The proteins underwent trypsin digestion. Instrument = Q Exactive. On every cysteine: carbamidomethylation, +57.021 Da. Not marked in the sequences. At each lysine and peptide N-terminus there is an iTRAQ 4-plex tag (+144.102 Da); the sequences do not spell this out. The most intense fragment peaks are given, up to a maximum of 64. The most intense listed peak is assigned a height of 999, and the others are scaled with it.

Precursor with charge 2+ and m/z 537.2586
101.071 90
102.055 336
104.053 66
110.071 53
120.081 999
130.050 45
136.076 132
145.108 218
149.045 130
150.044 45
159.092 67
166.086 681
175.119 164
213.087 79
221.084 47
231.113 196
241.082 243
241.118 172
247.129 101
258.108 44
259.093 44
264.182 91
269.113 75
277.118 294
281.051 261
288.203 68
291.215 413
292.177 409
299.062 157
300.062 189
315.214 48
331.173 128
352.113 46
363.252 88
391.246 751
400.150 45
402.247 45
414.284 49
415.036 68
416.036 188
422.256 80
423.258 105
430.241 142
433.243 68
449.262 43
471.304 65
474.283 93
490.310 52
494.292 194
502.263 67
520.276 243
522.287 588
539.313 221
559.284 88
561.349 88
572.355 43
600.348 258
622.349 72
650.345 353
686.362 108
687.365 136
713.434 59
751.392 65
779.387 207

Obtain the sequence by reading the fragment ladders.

Charge 2+ and m/z 537.2586 put the neutral mass of the precursor at 1072.503 Da.

Here is the b series, read from the N-terminus and starting from a proton (1.007):
b1 292.177: +291.170 = F with the terminal +144.10
b2 391.246: +99.069 = V
b3 522.287: +131.041 = M
b4 650.345: +128.058 = Q
b5 779.387: +129.042 = E
From the last b ion up to MH+ less water: 276.11 = a gap consistent with E + F

What the steps support is FVMQE[276.11]; they leave the rest open.

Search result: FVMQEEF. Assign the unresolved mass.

- EF: calculated 276.111, observed 276.11
Calculated mass 1072.502 Da; observed 1072.503 Da.

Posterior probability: 98%
Peak assignments: imm(Q) (101.07), imm(E) (102.06), imm(M) (104.05), imm(F) (120.08), cleaved tag (145.11), y_1 (166.09), EE-H2O internal (241.08), QE internal (258.11), EE internal (259.09), a_1 (264.18), y_2-H2O (277.12), b_1 (292.18), a_2 (363.25), b_2 (391.25), a_3 (494.29), b_3 (522.29), a_4 (622.35), b_4 (650.35), a_5 (751.39), b_5 (779.39)